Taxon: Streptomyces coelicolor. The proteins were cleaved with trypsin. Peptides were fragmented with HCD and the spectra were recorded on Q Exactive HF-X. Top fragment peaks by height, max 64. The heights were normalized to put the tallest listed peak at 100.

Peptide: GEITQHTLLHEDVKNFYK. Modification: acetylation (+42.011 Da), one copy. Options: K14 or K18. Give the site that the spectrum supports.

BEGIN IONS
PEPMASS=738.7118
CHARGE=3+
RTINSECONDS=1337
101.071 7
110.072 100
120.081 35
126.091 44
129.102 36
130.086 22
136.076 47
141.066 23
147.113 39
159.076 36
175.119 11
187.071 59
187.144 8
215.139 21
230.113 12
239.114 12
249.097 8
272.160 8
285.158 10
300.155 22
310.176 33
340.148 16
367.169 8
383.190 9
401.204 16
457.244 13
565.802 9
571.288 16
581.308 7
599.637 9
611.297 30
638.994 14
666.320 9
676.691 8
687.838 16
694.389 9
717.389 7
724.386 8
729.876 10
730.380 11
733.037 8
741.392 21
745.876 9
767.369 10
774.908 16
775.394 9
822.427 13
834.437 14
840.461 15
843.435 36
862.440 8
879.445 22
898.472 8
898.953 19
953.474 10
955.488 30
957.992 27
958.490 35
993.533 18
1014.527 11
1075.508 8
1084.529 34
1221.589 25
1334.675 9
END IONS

Position of the modification: K14. Written out: GEITQHTLLHEDVK[Acetyl]NFYK. The observation of y1 at 147.113, y2 at 310.176 and b15²⁺ at 879.445 is consistent with K14 and inconsistent with K18.

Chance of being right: 99%
Fragment ions:
* 147.113 = y1
* 310.176 = y2
* 457.244 = y3
* 571.288 = y4
* 741.392 = y5
* 840.461 = y6
* 955.488 = y7
* 1084.529 = y8
* 1221.589 = y9
* 611.297 = y9²⁺
* 1334.675 = y10
* 724.386 = y11²⁺
* 774.908 = y12²⁺
* 843.435 = y13²⁺
* 957.992 = y15²⁺
* 638.994 = y15³⁺
* 1014.527 = y16²⁺
* 676.691 = y16³⁺
* 187.071 = b2
* 300.155 = b3
* 401.204 = b4
* 666.320 = b6
* 767.369 = b7
* 993.533 = b9
* 565.802 = b10²⁺
* 687.838 = b12²⁺
* 822.427 = b14²⁺
* 879.445 = b15²⁺
* 129.102 = y1-H2O
* 130.086 = y1-NH3
* 834.437 = y13-H2O²⁺
* 898.953 = y14-NH3²⁺
* 383.190 = b4-H2O
* 862.440 = b8-H2O
* 159.076 = a2
* 272.160 = a3
* 733.037 = precursor-NH3³⁺
* 187.144 = internal IT-CO
* 215.139 = internal IT
* 230.113 = internal TQ
* 239.114 = internal HT
* 285.158 = internal K[Acetyl]N
* 367.169 = internal TQH
* 101.071 = imm(Q)
* 110.072 = imm(H)
* 120.081 = imm(F)
* 126.091 = imm(K(ac)-NH3)
* 136.076 = imm(Y)
* 958.490 = y15²⁺+i